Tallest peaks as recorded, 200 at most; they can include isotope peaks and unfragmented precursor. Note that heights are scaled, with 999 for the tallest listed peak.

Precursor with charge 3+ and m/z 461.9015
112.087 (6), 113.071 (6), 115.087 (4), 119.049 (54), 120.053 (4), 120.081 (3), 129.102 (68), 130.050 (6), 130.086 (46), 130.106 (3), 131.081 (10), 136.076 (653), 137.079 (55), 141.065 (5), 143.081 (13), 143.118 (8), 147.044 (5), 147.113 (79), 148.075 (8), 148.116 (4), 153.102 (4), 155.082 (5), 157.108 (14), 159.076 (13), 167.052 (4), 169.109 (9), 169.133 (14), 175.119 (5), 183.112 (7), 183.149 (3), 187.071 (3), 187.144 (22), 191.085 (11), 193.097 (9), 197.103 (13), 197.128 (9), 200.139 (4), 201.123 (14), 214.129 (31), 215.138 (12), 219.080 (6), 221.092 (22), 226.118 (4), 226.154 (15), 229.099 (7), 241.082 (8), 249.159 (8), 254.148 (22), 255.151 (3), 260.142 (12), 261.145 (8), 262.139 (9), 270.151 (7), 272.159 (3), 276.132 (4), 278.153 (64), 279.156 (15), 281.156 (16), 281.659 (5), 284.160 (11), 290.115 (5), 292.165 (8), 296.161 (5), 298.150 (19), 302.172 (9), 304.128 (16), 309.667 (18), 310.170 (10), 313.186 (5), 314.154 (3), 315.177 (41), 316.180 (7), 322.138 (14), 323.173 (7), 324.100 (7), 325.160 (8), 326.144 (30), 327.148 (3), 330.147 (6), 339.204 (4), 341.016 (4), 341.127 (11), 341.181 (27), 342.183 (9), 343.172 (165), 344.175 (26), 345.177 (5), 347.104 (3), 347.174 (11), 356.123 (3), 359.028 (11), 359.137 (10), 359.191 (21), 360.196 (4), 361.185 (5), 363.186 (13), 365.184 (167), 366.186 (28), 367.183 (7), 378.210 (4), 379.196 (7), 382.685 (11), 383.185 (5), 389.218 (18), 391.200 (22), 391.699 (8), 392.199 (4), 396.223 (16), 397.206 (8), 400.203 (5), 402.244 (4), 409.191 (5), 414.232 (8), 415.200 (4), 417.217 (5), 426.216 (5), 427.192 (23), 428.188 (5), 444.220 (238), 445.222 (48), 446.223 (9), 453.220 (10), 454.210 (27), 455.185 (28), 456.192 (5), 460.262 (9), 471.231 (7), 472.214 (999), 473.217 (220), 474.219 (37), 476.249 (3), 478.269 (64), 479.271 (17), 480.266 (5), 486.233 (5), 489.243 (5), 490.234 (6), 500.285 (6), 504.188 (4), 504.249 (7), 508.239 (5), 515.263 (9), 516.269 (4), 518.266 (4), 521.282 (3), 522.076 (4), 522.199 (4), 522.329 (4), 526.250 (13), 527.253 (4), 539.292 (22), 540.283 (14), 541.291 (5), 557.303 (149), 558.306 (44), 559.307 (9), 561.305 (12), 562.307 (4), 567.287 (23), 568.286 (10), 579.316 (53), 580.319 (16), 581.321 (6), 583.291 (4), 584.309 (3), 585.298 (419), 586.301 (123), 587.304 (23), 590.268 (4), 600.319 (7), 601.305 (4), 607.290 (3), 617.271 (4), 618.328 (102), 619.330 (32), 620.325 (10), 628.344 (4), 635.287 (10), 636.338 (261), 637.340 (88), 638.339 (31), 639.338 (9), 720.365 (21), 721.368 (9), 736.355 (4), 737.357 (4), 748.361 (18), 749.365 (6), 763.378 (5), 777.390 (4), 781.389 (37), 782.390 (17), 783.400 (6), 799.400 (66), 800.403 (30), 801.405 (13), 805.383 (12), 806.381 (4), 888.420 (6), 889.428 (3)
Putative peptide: RGEEIYGTISMK (99%)
Modifications: none; Formula: C59H98N16O20S; Intensity explained: 87%; Protein: Protein arginine N-methyltransferase 8 (PRMT8, Q9NR22); Location: 350-361; Measured neutral mass: 1382.683 Da
Fragment matches:
m/z 147.113: y1 +K
m/z 278.153: y2 +M
m/z 365.184: y3 +S
m/z 478.269: y4 +I
m/z 579.316: y5 +T
m/z 636.338: y6 +G
m/z 799.400: y7 +Y
m/z 400.203: y7++
m/z 214.129: b2 +RG
m/z 343.172: b3 +E
m/z 472.214: b4 +E
m/z 585.298: b5 +I
m/z 748.361: b6 +Y
m/z 805.383: b7 +G
m/z 129.102: y1-H2O
m/z 130.086: y1-NH3
m/z 260.142: y2-H2O
m/z 347.174: y3-H2O
m/z 460.262: y4-H2O
m/z 561.305: y5-H2O
m/z 281.156: y5-H2O++
m/z 618.328: y6-H2O
m/z 309.667: y6-H2O++
m/z 781.389: y7-H2O
m/z 391.200: y7-H2O++
m/z 197.103: b2-NH3
m/z 325.160: b3-H2O
m/z 326.144: b3-NH3
m/z 455.185: b4-NH3
m/z 567.287: b5-H2O
m/z 888.420: b8-H2O
m/z 315.177: a3
m/z 444.220: a4
m/z 557.303: a5
m/z 720.365: a6
m/z 777.390: a7
m/z 131.081: int. GT-CO
m/z 141.065: int. GT-H2O
m/z 159.076: int. GT
m/z 183.112: int. IS-H2O
m/z 187.071: int. GE
m/z 187.144: int. TI-CO
m/z 191.085: int. SM-CO
m/z 193.097: int. YG-CO
m/z 197.128: int. TI-H2O
m/z 201.123: int. IS
m/z 215.138: int. TI
m/z 219.080: int. SM
m/z 221.092: int. YG
m/z 254.148: int. GTI-H2O
m/z 272.159: int. GTI
m/z 284.160: int. TIS-H2O
m/z 302.172: int. TIS
m/z 304.128: int. YGT-H2O
m/z 322.138: int. YGT
m/z 359.191: int. GTIS
m/z 112.087: immonium R-NH3
m/z 136.076: immonium Y
m/z 130.106: y1-H2O isotope
m/z 137.079: immonium Y isotope
m/z 148.116: y1 isotope
m/z 255.151: int. GTI-H2O isotope
m/z 279.156: y2 isotope
m/z 281.659: y5-H2O++ isotope
m/z 310.170: y6-H2O++ isotope
m/z 316.180: a3 isotope
m/z 327.148: b3-NH3 isotope
m/z 344.175: b3 isotope
m/z 345.177: b3 2nd isotope
m/z 360.196: int. GTIS isotope
m/z 366.186: y3 isotope
m/z 391.699: y7-H2O++ isotope
m/z 392.199: y7-H2O++ 2nd isotope
m/z 445.222: a4 isotope
m/z 446.223: a4 2nd isotope
m/z 456.192: b4-NH3 isotope
m/z 473.217: b4 isotope
m/z 474.219: b4 2nd isotope
m/z 479.271: y4 isotope
m/z 558.306: a5 isotope
m/z 559.307: a5 2nd isotope
m/z 562.307: y5-H2O isotope
m/z 568.286: b5-H2O isotope
m/z 580.319: y5 isotope
m/z 581.321: y5 2nd isotope
m/z 586.301: b5 isotope
m/z 587.304: b5 2nd isotope
m/z 619.330: y6-H2O isotope
m/z 637.340: y6 isotope
m/z 638.339: y6 2nd isotope
m/z 639.338: y6 3rd isotope
m/z 721.368: a6 isotope
m/z 749.365: b6 isotope
m/z 782.390: y7-H2O isotope
m/z 783.400: y7-H2O 2nd isotope
m/z 800.403: y7 isotope
m/z 801.405: y7 2nd isotope
m/z 806.381: b7 isotope
m/z 889.428: b8-H2O isotope

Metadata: The sample is from Homo sapiens. Digestion protease: trypsin. The experiment used HCD for fragmentation.